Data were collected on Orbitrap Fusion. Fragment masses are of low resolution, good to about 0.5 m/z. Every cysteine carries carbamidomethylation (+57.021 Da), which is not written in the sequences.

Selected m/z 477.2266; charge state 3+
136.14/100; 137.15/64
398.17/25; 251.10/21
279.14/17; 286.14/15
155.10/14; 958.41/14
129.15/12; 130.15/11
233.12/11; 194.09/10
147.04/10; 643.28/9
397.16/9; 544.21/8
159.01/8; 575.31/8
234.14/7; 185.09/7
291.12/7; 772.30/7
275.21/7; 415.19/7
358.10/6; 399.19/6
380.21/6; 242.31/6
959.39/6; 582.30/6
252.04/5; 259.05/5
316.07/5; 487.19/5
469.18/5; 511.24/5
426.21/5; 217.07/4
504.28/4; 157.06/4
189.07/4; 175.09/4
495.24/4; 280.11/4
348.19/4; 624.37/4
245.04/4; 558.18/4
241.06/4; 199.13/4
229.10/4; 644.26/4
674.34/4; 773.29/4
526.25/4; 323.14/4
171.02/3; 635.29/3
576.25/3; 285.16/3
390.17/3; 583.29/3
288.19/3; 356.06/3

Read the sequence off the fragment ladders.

The neutral mass of the precursor (m/z 477.2266, 3+) is 1428.658 Da.

y series, C-terminal residue first, counted from water plus a proton (19.018):
y? 155.10: +136.08 = an unresolved gap
y? 286.14: +131.04 = M
y? 415.19: +129.05 = E
y? 544.21: +129.02 = E
y? 643.28: +99.07 = V
y? 772.30: +129.02 = E
y? 958.41: +186.11 = W
Delta mass, final y ion to intact peptide (MH+): 471.26 = an unresolved gap

Together the steps give {471.26}WEVEEM{136.08}, with each open stretch written as its mass.

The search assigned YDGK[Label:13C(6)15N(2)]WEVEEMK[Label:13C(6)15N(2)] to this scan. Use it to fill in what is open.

The gap of 471.26 is YDGK[Label:13C(6)15N(2)], calculated 471.221.
The gap of 136.08 is K[Label:13C(6)15N(2)], calculated 136.109.
Peptide mass: 1428.657 Da (calculated).

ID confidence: 99%
Fragment assignments: 136.14 is Imm-Y, 155.10 is y1, 159.01 is Imm-W, 251.10 is a2, 279.14 is b2, 286.14 is y2, 397.16 is y3-H2O, 398.17 is y3-NH3, 399.19 is y3-NH3 M+1, 415.19 is y3, 526.25 is y4-H2O, 544.21 is y4, 643.28 is y5, 644.26 is y5 M+1, 772.30 is y6, 773.29 is y6 M+1, 958.41 is y7, 959.39 is y7 M+1